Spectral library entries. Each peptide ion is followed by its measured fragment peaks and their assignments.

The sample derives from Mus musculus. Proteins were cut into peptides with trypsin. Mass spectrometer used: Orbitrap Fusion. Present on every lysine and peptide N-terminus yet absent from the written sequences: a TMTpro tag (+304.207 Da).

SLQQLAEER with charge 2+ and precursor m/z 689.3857
112.0872  2 <immonium R-NH3>
116.0709  3
157.1088  1 <y1-H2O>
158.0928  7 <y1-NH3>
175.1194  41 <y1>
181.5452  2
185.1290  2
201.0874  4
214.1555  2
226.1193  2
230.1708  6
232.1775  3
239.1143  2
240.0985  4
242.1505  8
252.0990  2
257.1251  6
259.0935  1
269.1250  5
286.1516  3 <y2-H2O>
287.1358  6 <y2-NH3>
304.1624  40 <y2>
305.2152  3 <cleaved tag>
313.1877  2 <internal QLA>
317.1991  7
325.1879  2
325.7120  2
330.1305  1 <internal AEE>
352.1992  2
353.1827  6
358.1928  1
364.2524  2 <a1>
370.2094  8 <internal LQQ>
374.2372  2
380.1580  2
381.2284  4
392.2476  15 <b1>
398.1680  4
416.1781  1 <y3-NH3>
424.2198  3
433.2049  3 <y3>
469.2055  2
477.3371  3 <a2>
483.2936  2 <internal LQQL>
487.2159  2 <y4-NH3>
487.3211  2 <b2-H2O>
504.2429  7 <y4>
505.3319  15 <b2>
522.3584  4
553.2631  2
600.3005  2 <y5-NH3>
605.3951  3 <a3>
617.3266  8 <y5>
633.3905  19 <b3>
650.4177  3
672.3879  1
680.8765  2 <prec-NH3(2+)>
717.4078  2
728.3585  5 <y6-NH3>
733.4540  4 <a4>
745.3854  6 <y6>
761.3974  1
761.4492  25 <b4>
846.5382  2 <a5>
855.4340  1 <y7-H2O>
856.4149  3 <y7-NH3>
873.4435  5 <y7>
874.5330  9 <b5>
917.4908  2
945.5696  6 <b6>
986.5278  8 <y8>
1046.5284  2
1057.5872  1 <b7-NH3>
1073.5586  8
1074.6122  5 <b7>
1130.5782  3
1145.5946  2
1146.5967  4
1148.6035  10
1160.6128  2
1182.5980  1
1184.5807  1
1186.6034  2
1188.6141  2
1190.6292  1
1198.6222  1
1199.6060  7
1200.6102  9
1202.6200  8
1203.6180  13
1205.6262  10
1216.6301  32
1218.6311  72
1220.6403  100
1222.6473  36
1223.6475  54
1244.6232  2
1247.6290  7
1248.6355  8
1252.6454  3
Certainty: near certain, 99%

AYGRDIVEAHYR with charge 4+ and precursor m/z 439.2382
110.0715  59 <immonium H>
112.0872  4 <immonium R-NH3>
115.0868  4
119.0494  2
119.0655  2
120.0691  3
121.7976  1
136.0725  3
136.0760  38 <immonium Y>
136.0821  2
136.0873  3
158.0927  8 <y1-NH3>
161.0916  5
163.0353  2
166.0618  2
167.0819  2
170.9015  2
173.0928  2
175.0776  2
175.1193  40 <y1>
175.9627  2
181.1087  6 <internal AH-CO>
192.0771  4
195.0769  2
201.1238  3
203.9448  2
206.0930  4
207.1138  3
209.1038  15 <internal AH>
230.1708  3
238.1249  35 <y3(2+)>
247.9016  2
264.7438  2
273.1358  5 <internal HY-CO>
273.6435  6 <y4(2+)>
301.1301  6 <internal HY>
303.1469  2
305.2153  10 <cleaved tag>
312.1316  4
320.1370  10 <internal EAH-H2O>
321.1569  9 <y2-NH3>
322.2420  4
329.1583  4 <y5-H2O(2+)>
338.1466  6 <internal EAH>
338.1833  55 <y2>
348.2579  5 <a1>
358.0115  2
372.1684  3 <internal AHY>
376.2526  22 <b1>
376.7240  6 <b4(2+)>
386.5709  2
398.2453  20
414.2472  9
433.7377  3
434.2372  100 <b5(2+)>
458.2161  9 <y3-NH3>
468.2673  2
475.1950  3
475.2426  25 <y3>
476.7815  9
490.7794  19 <b6(2+)>
492.2216  6 <internal YGRD>
526.3160  14
539.3152  3 <b2>
540.3136  6 <b7(2+)>
546.2803  25 <y4>
563.2587  4
577.3096  3
590.8370  11
602.4074  3
604.8352  13 <b8(2+)>
640.3553  3 <b9(2+)>
657.3125  6 <y5-H2O>
675.3229  21 <y5>
689.8491  15 <y11(2+)>
706.3300  5
712.3486  5
725.3666  9
774.3915  8 <y6>
850.4416  4 <b5-NH3>
904.4548  7
1002.5054  5 <y8>
1020.5270  4
1022.5379  3
1047.5302  3
1050.5391  5
1053.5392  3
1198.6058  3 <y10-NH3>
Certainty: near certain, 99%

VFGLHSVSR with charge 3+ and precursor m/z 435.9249
110.0695  9
110.0715  100 <immonium H>
120.0809  19 <immonium F>
120.4818  8
121.2425  7
121.7822  6
121.9883  6
135.3932  7
135.7717  7
137.3215  9
139.2054  8
141.5683  9
146.3979  9
152.0343  8
159.1132  13
160.9550  8
167.0727  8
175.1192  41 <y1>
181.5358  32
186.2443  8
221.1931  9
223.7825  9
225.0982  13 <internal HS>
245.1250  26 <y2-NH3>
247.3589  9
253.3933  11
258.7480  9
262.1514  13 <y2>
284.1547  14 <y5-H2O(2+)>
293.1592  10 <y5(2+)>
305.2153  24 <cleaved tag>
361.2196  20 <y3>
376.2889  36 <a1>
398.8827  11
404.2841  52 <b1>
442.2477  10
448.2527  88 <y4>
456.4821  11
510.0306  9
517.1031  11
551.3535  14 <b2>
585.3130  25 <y5>
608.3746  56 <b3>
620.4664  11
679.4679  10
693.4647  15 <a4>
701.1594  10
721.4603  15 <b4>
741.0299  11
755.4179  18 <y7>
872.6689  11
887.0695  11
902.4868  13 <y8>
973.0596  11
1074.9458  11
1248.7053  11
Certainty: near certain, 99%

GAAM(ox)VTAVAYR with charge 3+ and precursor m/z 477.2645
112.0873  2 <immonium R-NH3>
113.3576  1
113.8421  1
115.0869  2
116.0708  1
118.9644  1
120.7264  1
122.0118  1
136.0760  10 <immonium Y>
138.0553  1
143.1186  3 <internal AV-CO>
143.9572  1
145.0974  5 <internal TA-CO>
145.1144  1
149.0802  1
149.1262  2
149.1356  2
149.1402  2
149.1444  2
149.1493  2
149.1538  2
149.1581  4
149.1628  3
149.1675  6
149.1723  4
149.1767  8
149.1873  14
149.1921  4
149.1966  6
149.2016  5
149.2061  4
149.2108  4
149.2153  2
149.2289  2
149.2608  1
149.2704  2
149.5868  2
155.0820  2 <internal TA-H2O>
158.0928  7 <y1-NH3>
158.1331  1
159.8799  1
171.1132  4 <internal AV>
173.0924  6 <internal TA>
175.1192  18 <y1>
183.1132  4 <internal VT-H2O>
201.1241  4 <internal VT>
206.0931  4
207.1133  6 <internal AY-CO>
220.8749  1
230.1711  4
235.1081  3 <internal AY>
242.1504  4 <internal AVA>
243.6346  2
252.6594  2
254.1512  2 <internal VTA-H2O>
260.7880  2
272.1613  5 <internal VTA>
278.5061  2
282.0157  2
283.3265  2
288.0285  2
305.2157  2 <cleaved tag>
308.5605  2
321.1566  15 <y2-NH3>
326.1774  7
329.7149  10
338.1833  5 <y2>
343.1996  3 <internal TAVA>
362.2375  6 <b1>
374.1838  2
385.2306  3
392.1939  9 <y3-NH3>
394.2361  4
405.2796  5 <a2>
406.7527  2
409.2206  14 <y3>
420.4008  2
432.2721  2
433.2744  37 <b2>
491.2653  2 <y4-NH3>
493.7672  2
503.3096  6
504.3118  100 <b3>
508.2892  21 <y4>
533.3237  2
559.3226  2
559.3538  3
579.3270  35 <y5>
587.3497  12 <b4-CH4SO>
636.3481  3
651.3101  3
651.3476  28 <b4>
680.3748  30 <y6>
761.4327  2 <y7-H2O>
771.4197  2
779.4431  14 <y7>
892.2894  2
1327.5870  2
Certainty: near certain, 99%

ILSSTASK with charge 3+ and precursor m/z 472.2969
110.3439  1
111.0560  1
114.7759  1
116.0709  2
118.9657  1
125.0711  5
136.0761  4
137.4713  2
143.0817  2
145.0974  10 <internal TA-CO>
153.0661  8
159.0768  2 <internal AS>
159.4283  2
160.0589  1
161.0920  2
162.4836  1
165.1022  1
171.0767  8
173.0923  4 <internal TA>
178.1665  3
181.5441  12
184.7587  2
194.6482  2
195.6558  5
196.1082  4
201.1234  2 <internal LS>
206.4837  2
209.4012  2
212.1035  2
215.1141  2
224.1036  3
230.1708  5
232.1774  12
240.0986  5
262.3289  2
269.6803  4 <y2(2+)>
278.6444  2
287.0926  2
305.2153  22 <cleaved tag>
309.7119  4
316.4619  2
338.9950  2
345.1184  2
385.7411  2
388.2277  6
388.2891  6
390.3047  23 <a1>
411.2147  2
417.2968  4
418.2995  100 <b1>
451.3212  39 <y1>
482.2281  2
501.6228  2
503.3863  3 <a2>
520.3428  5 <y2-H2O>
531.3839  60 <b2>
537.3486  3
538.3533  59 <y2>
548.3373  5
556.2373  2
566.4811  2
590.4207  5 <a3>
591.3795  7 <y3-H2O>
600.4052  15 <b3-H2O>
609.3908  16 <y3>
617.4149  3
618.4160  25 <b3>
669.4258  5
677.4555  2 <a4>
682.9681  2
687.4374  22 <b4-H2O>
705.4466  9 <b4>
710.4389  3 <y4>
761.4459  3
770.4747  6
788.4854  14 <b5-H2O>
Certainty: near certain, 99%